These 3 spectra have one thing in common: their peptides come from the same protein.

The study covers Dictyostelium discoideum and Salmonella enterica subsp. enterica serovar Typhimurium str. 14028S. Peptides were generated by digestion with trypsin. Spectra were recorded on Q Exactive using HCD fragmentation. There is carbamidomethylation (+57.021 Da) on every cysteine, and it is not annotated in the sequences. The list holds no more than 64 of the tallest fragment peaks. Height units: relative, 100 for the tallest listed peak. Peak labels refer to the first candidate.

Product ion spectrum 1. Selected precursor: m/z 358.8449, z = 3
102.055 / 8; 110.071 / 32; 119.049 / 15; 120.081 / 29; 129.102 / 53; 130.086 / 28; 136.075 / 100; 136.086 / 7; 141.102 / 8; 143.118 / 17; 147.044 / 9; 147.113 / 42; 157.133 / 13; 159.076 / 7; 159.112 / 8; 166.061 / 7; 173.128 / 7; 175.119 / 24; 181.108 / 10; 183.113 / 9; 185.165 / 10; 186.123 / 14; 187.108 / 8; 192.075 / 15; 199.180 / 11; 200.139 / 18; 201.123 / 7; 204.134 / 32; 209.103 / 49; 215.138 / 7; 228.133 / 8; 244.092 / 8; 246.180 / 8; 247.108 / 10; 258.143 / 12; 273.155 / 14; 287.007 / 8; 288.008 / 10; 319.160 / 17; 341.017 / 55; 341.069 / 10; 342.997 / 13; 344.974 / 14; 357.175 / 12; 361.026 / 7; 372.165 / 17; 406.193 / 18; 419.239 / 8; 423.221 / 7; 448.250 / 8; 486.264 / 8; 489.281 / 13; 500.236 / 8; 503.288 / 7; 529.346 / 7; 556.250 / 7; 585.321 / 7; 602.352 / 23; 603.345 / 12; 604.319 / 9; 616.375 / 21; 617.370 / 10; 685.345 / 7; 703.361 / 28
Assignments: y1 +K at 147.113, y2 +G at 204.134, y3 +N(+0.98) at 319.160, y4 +S at 406.193, y7 +PSL at 703.361, b3 +YAH at 372.165, b5 +PS at 556.250, y1-H2O at 129.102, y1-NH3 at 130.086, y2-H2O at 186.123, y2-NH3 at 187.108, y7-H2O at 685.345, int. PSLSN(+0.98) at 500.236, immonium H at 110.071, immonium Y at 136.075
Candidate: YAHPSLSN(+0.98)GK [confident]

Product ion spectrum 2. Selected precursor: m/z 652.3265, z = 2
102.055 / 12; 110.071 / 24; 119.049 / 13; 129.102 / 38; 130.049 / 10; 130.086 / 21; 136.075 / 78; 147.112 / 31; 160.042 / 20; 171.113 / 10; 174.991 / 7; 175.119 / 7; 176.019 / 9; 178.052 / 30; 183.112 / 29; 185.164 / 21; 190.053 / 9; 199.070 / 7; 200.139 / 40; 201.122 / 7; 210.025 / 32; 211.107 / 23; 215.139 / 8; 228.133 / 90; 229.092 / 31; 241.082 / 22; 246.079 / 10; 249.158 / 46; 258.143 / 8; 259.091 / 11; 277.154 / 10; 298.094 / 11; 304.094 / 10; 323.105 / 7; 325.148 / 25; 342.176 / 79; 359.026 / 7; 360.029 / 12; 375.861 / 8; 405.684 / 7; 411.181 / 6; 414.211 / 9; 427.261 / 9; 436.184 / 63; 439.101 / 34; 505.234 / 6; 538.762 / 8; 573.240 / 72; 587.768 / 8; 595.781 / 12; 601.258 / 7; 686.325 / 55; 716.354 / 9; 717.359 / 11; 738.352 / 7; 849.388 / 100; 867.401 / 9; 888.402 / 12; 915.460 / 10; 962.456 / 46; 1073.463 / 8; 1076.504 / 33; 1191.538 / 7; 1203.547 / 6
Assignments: y1 +K at 147.112, y3 +CE at 436.184, y4 +H at 573.240, y5 +L at 686.325, y6 +Y at 849.388, y8 +NL at 1076.504, y8++ at 538.762, y9++ +N at 595.781, b2 +LN at 228.133, b3 +N at 342.176, y1-H2O at 129.102, y1-NH3 at 130.086, y2-H2O at 258.143, b2-NH3 at 211.107, b3-NH3 at 325.148, a2 at 200.139, int. NN at 229.092, int. LY-CO at 249.158, int. LY at 277.154, int. HC at 298.094, int. LHC at 411.181, int. YLH at 414.211, int. NNLY at 505.234, immonium E at 102.055, immonium H at 110.071, immonium Y at 136.075
Candidate: LNNLYLHCEK [confident]

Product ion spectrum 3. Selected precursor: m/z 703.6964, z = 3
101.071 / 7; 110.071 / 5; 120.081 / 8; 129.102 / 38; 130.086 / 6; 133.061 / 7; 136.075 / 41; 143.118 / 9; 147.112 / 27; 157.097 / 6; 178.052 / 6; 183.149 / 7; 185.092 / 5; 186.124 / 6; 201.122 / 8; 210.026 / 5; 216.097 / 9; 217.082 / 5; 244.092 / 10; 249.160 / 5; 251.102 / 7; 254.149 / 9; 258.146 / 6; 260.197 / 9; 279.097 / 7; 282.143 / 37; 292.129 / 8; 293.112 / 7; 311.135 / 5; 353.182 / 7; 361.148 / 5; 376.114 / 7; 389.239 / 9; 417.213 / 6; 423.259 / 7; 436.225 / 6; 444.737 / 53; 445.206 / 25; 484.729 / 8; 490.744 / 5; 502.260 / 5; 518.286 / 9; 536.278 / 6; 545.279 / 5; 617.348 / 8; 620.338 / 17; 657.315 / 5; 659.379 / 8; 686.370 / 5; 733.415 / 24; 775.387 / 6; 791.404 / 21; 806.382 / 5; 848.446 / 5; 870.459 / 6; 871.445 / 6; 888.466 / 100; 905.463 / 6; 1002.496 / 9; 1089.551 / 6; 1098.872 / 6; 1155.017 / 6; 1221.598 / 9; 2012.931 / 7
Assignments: y1 +K at 147.112, y3 +LE at 389.239, y4 +E at 518.286, y5 +V at 617.348, y7 +SS at 791.404, y8 +P at 888.466, y8++ at 444.737, y9 +N at 1002.496, b5 at 620.338, b6 +L at 733.415, b7 +N(+0.98) at 848.446, b8 +G at 905.463, b11 +TTN at 1221.598, y1-H2O at 129.102, y1-NH3 at 130.086, y2-H2O at 258.146, y6-H2O at 686.370, y8-H2O at 870.459, y8-NH3 at 871.445, y8-NH3++ at 436.225, b10-H2O at 1089.551, b10-H2O++ at 545.279, int. PS-CO at 157.097, int. PS at 185.092, int. NT at 216.097, immonium Y at 136.075
Candidate: KINTYLN(+0.98)GTTNPSSVELEK [confident]

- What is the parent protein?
  Poly [ADP-ribose] polymerase (DDB_G0289141, Q54HY5, Dictyostelium discoideum).